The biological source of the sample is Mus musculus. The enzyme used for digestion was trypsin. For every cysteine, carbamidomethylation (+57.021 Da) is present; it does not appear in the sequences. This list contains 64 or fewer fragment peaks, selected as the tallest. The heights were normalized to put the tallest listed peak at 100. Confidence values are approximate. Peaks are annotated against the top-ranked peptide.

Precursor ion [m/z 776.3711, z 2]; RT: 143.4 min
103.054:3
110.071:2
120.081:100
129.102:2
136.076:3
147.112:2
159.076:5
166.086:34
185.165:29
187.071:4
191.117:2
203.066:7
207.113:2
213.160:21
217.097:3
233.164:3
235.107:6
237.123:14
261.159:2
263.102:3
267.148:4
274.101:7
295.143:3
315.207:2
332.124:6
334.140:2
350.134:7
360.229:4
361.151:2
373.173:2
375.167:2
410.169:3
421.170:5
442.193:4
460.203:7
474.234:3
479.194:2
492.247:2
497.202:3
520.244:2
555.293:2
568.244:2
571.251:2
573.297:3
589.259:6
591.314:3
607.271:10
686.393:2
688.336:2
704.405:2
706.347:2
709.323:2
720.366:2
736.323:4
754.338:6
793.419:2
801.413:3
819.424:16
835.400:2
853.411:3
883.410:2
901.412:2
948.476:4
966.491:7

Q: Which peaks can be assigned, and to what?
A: 120.081 -> Imm-F | 159.076 -> DA-CO internal | 166.086 -> y1 | 185.165 -> a2 | 187.071 -> DA internal | 203.066 -> SD internal | 207.113 -> FS-CO internal | 213.160 -> b2 | 217.097 -> FS-H2O internal | 233.164 -> IF-CO internal | 235.107 -> FS internal | 237.123 -> y2 | 261.159 -> IF internal | 263.102 -> DF internal | 267.148 -> FF-CO internal | 274.101 -> SDA internal | 295.143 -> FF internal | 332.124 -> FSD-H2O internal | 334.140 -> y3-H2O | 350.134 -> FSD internal | 360.229 -> b3 | 373.173 -> GSLD internal | 410.169 -> DFF internal | 421.170 -> y4-H2O | 497.202 -> DFFS internal | 568.244 -> y5-H2O | 573.297 -> b6-H2O | 591.314 -> b6 | 686.393 -> b7-H2O | 801.413 -> b8-H2O | 819.424 -> b8 | 948.476 -> b9-H2O | 966.491 -> b9

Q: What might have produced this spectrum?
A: VIFSGSLDFFSDAF (very high)

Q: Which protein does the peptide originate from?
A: Dolichyl-diphosphooligosaccharide--protein glycosyltransferase 48 kDa subunit (Ddost, O54734), residues 240 to 253.